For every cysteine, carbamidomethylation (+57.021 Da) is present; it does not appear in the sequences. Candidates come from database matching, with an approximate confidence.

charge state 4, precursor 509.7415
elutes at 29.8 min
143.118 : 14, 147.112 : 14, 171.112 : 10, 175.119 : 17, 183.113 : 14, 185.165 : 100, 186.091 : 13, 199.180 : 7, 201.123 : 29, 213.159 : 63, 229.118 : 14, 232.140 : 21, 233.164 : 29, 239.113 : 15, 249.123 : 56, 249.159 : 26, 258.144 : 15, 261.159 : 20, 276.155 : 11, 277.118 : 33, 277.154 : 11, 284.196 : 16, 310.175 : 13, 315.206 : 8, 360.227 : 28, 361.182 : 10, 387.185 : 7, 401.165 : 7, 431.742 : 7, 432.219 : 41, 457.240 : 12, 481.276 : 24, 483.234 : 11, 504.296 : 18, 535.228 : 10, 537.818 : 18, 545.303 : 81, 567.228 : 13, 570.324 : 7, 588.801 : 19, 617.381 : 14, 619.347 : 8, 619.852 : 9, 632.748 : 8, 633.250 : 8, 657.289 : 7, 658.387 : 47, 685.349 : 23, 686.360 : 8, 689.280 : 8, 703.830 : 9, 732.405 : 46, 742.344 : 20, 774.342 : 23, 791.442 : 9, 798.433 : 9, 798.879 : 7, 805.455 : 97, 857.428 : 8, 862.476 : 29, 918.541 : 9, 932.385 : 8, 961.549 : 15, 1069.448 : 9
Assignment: FEVLGLLMHCM(+15.99)HFEEK - 0.85
Theoretical neutral mass: 2034.9366 Da; Cleavages seen: 6 of 15; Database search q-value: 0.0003; Observed mass: 2034.937 Da
Peaks accounted for: y1 (147.112) | a2 (249.123) | y2-H2O (258.144) | y2 (276.155) | b2 (277.118) | y3-H2O (387.185) | y8-CH4SO^2 (535.228) | y8^2 (567.228) | y9^2 (632.748) | y9^2 13C (633.250) | y12-CH4SO^2 (742.344) | y12^2 (774.342) | y7-CH4SO (932.385) | y8-CH4SO (1069.448)
Likely interfering peptide: VLFLIAEGR [z=2] - y1 (175.119) | b2 (213.159) | y2 (232.140) | b3 (360.227) | y3 (361.182) | y4 (432.219) | y5 (545.303) | y6 (658.387) | y7 (805.455) | y8 (918.541)

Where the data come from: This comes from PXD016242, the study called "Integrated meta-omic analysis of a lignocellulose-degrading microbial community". Cells separated from substrate by centrifugation, bead-beating lysis, SDS-PAGE with each lane cut into 16 slices, in-gel trypsin digestion, C18 desalting; nanoLC-MS/MS on Q Exactive, 90 min gradient, data-dependent top-10, label-free quantification. The sample: organism: SEM1b microbial consortium (Ruminiclostridium thermocellum, Coprothermobacter proteolyticus, Methanothermobacter thermautotrophicus and others); material: cells from culture; medium: spruce cellulose medium; time: 18 h. Digestion enzyme: trypsin. Acquisition details: instrument Q Exactive, fragmentation HCD.